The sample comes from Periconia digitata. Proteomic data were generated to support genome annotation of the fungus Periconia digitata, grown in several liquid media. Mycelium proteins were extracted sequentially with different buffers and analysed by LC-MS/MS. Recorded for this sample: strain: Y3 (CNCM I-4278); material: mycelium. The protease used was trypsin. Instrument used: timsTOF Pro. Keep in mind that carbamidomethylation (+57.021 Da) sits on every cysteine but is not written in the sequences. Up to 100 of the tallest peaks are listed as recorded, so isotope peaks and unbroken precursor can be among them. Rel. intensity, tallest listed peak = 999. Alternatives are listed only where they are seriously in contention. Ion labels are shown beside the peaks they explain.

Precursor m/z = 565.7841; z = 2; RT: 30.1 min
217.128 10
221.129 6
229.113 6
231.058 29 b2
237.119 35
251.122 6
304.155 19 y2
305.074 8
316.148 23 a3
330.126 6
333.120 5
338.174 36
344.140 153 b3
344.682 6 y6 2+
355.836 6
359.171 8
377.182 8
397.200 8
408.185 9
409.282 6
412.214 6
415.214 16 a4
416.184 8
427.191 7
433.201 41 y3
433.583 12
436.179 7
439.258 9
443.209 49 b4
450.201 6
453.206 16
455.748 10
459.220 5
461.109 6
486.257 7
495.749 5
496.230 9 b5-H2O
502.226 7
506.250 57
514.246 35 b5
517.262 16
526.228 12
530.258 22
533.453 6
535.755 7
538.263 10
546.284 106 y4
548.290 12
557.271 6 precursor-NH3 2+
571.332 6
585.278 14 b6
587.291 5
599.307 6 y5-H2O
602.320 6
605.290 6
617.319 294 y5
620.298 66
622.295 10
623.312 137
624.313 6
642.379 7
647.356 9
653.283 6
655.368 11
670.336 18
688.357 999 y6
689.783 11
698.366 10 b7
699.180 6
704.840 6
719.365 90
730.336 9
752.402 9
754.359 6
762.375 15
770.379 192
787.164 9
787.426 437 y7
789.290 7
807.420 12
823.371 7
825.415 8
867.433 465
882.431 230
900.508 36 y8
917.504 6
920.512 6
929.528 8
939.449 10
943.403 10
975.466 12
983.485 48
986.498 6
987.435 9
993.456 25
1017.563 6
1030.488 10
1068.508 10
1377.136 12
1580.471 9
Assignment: DDLVAAIEER (very strong, 99%)
Mods: none; Explained intensity: 54%; Backbone bonds with an ion: 7 of 9; Taxon: Periconia digitata; Observed mass: 1129.554 Da